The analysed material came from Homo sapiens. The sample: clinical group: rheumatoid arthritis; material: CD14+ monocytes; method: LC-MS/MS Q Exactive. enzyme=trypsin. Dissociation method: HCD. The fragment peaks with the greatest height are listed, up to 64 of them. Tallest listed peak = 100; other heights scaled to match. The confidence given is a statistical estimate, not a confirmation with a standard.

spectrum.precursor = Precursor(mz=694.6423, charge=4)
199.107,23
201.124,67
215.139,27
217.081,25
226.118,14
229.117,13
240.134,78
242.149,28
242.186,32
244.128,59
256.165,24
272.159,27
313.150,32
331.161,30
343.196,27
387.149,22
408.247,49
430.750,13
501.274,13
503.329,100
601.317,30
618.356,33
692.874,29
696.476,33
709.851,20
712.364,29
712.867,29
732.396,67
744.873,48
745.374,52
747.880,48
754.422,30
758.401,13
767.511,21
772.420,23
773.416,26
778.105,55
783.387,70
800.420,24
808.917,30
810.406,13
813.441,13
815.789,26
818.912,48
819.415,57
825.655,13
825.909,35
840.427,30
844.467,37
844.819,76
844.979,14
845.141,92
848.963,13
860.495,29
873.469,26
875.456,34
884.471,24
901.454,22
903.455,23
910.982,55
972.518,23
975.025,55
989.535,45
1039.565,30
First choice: SGVSLAALKKALAAAGYDVEKNN[Deamidated]SRIK (0.98)
Calculated mass: 2774.5290 Da | Backbone bonds with an ion: 17 of 26 | Residues the ladder does not order: S1-V3, A7-K9, G16-D18, S24-K27
Fragment assignments: 201.124 [int(SL)], 226.118 [b3-H2O], 229.117 [int(VE)], 242.186 [y2-H2O], 244.128 [b3], 256.165 [int(LAA)], 272.159 [int(SLA)], 313.150 [b4-H2O], 331.161 [b4], 343.196 [int(SLAA)], 430.750 [y7 2+], 503.329 [y4], 618.356 [y5], 712.364 [y12 2+], 712.867 [y12 2+ isotope], 732.396 [y6], 747.880 [y13 2+], 754.422 [y21 3+], 758.401 [b23 3+], 778.105 [y22 3+], 783.387 [y14 2+], 810.406 [y15-NH3 2+], 815.789 [y23 3+], 818.912 [y15 2+], 819.415 [y15 2+ isotope], 844.467 [b18 2+], 844.819 [y24 3+], 860.495 [y7], 875.456 [y16 2+], 910.982 [y17 2+], 972.518 [y8-NH3], 975.025 [y18 2+], 989.535 [y8]